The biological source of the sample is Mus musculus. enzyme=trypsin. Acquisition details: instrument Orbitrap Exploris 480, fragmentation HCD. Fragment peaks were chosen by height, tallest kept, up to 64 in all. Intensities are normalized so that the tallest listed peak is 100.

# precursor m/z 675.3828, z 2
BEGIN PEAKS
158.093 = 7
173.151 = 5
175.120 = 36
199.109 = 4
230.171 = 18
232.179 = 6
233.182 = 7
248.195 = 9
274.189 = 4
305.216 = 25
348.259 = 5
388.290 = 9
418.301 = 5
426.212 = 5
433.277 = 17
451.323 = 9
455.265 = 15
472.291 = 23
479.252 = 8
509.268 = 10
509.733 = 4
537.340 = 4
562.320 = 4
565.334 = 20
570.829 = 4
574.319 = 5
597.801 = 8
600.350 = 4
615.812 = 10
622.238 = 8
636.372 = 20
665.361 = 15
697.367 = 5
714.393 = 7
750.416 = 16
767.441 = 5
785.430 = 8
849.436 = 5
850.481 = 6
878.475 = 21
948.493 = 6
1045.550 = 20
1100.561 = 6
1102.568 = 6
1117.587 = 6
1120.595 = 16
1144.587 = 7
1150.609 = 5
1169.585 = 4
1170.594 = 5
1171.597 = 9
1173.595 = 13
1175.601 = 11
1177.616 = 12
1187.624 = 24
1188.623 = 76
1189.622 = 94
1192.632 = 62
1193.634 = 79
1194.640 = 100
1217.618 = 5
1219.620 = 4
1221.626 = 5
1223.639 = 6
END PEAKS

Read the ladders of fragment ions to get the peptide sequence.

The neutral mass calculated from the precursor m/z 675.3828 and charge 2+ is 1348.751 Da.

y ions in order from the C-terminus, measured from water plus a proton (19.018):
y1 175.120: +156.102 = R
y2 274.189: +99.069 = V
y4 472.291: +198.102 = a gap that fits P + T (order open)
y5 600.350: +128.059 = Q
y6 714.393: +114.043 = N
y7 785.430: +71.037 = A
y8 948.493: +163.063 = Y
Gap between the last y ion and the whole peptide (MH+): 401.27 = P with the terminal +304.21

For the b series, read from the N-terminus and start from a proton (1.007):
b2 565.334: +564.327 = a gap that fits L/I + M(+15.99), or P + Y, after taking off the terminal +304.21 (order open)
b3 636.372: +71.038 = A
b4 750.416: +114.044 = N
b5 878.475: +128.059 = Q

Reading, N- to C-terminus: [+304.2071]-PYANQ<198.102>VR (unresolved stretches are given as masses).

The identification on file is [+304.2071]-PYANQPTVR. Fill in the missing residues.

The gap of 198.102 is PT, calculated 198.100.
The whole peptide comes to 1348.742 Da, against 1348.751 measured.

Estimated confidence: 0.99
Fragment annotation: 175.120 y1; 305.216 tag ion; 472.291 y4; 878.475 b5; 636.372 b3; 565.334 b2; 750.416 b4; 455.265 y4-NH3; 785.430 y7; 714.393 y6; 158.093 y1-NH3; 850.481 a5; 948.493 y8; 697.367 y6-NH3; 600.350 y5; 537.340 a2; 274.189 y2